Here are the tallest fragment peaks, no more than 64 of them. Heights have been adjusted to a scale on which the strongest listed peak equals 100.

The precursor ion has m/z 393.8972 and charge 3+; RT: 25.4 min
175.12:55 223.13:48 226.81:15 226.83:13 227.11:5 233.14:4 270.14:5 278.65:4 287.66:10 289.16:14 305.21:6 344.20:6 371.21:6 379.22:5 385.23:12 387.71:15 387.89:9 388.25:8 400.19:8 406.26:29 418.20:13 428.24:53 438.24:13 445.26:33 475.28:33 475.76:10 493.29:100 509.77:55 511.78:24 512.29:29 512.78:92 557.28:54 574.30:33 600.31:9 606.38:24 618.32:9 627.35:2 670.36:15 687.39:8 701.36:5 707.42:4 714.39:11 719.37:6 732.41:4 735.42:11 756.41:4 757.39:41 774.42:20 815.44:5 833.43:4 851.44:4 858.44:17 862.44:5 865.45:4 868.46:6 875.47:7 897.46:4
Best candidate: [+304.2071]-TSIEGGRR - confident, 99%
Modified residues: a TMTpro tag on the N-terminus | Elemental formula: C42[13C]7H87N15[15N]2O16 | Monoisotopic mass: 1178.6692 Da | Error: +0.5 ppm | Explained intensity: 60% | Bonds covered: 5 of 7 | Protein match: PilC bacterial type II secretion system protein (pilC, Q6MMW2) | Position in protein: 110-117
Peak assignments:
- b(2), 493.29
- y(1), 175.12
- y(5)-NH3, 557.28
- y(4)-NH3, 428.24
- y(4)^2+, 223.13
- y(7)-NH3, 757.39
- b(2)-H2O, 475.28
- y(4), 445.26
- y(5), 574.30
- b(1), 406.26
- b(3), 606.38
- y(7), 774.42
- y(7)^2+, 387.71
- y(6)-NH3, 670.36
- b(4), 735.42
- y(5)^2+, 287.66
- parent-H2O^3+, 387.89
- internal EGGR, 400.19
- y(6), 687.39
- y(6)^2+, 344.20
- y(3)-NH3, 371.21
- intact tag, 305.21
- y(5)-H2O^2+, 278.65
- a(4), 707.42
- y(7)-H2O, 756.41

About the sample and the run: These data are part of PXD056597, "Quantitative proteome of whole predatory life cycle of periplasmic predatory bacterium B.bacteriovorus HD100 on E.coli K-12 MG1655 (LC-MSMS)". The sample was taken from Bdellovibrio bacteriovorus HD100. Sample details: strain: HD100 and K-12 MG1655; material: cell pellet; genotype: wild type; medium: Ca/HEPES buffer. Digestion: trypsin. The data come from Orbitrap Fusion Lumos.